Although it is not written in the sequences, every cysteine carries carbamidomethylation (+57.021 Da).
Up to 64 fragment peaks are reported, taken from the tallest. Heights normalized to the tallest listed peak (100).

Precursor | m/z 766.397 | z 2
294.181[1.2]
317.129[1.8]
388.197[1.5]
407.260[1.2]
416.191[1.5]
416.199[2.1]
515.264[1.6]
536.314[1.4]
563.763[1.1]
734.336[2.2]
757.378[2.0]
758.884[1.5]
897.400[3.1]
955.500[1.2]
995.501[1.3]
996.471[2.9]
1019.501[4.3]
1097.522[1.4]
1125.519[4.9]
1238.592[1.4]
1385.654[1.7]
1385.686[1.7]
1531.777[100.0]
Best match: RAMNNFYVELFK 0.99
Calculated mass: 1530.7653 Da
Share of listed intensity explained: 16%
Neutral mass: 1530.779 Da
Order taken from the database: R1-F6
What each peak is: 294.181 y2 +FK, 407.260 y3 +L, 536.314 y4 +E, 734.336 b6, 897.400 b7 +Y, 996.471 b8 +V, 1125.519 b9 +E, 1238.592 b10 +L, 1385.654 b11 +F, 1097.522 a9, 757.378 p-H2O²⁺

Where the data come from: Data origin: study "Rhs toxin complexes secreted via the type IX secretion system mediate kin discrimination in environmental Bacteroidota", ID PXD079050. Sample: Chryseobacterium nematophagum. The study asks how Rhs toxin complexes (RtnA, RtnB, RtnC) of Chryseobacterium nematophagum are secreted and whether secretion depends on the type IX secretion system. Culture supernatant proteins (secretomes) from wild type and a T9SS mutant were compared by label-free proteomics, three replicates each. Sample details: material: culture supernatant (secreted proteins); genotype: wild type; time: overnight culture; extract: TCA precipitation. Peptides were generated by digestion with trypsin. MS used: timsTOF HT.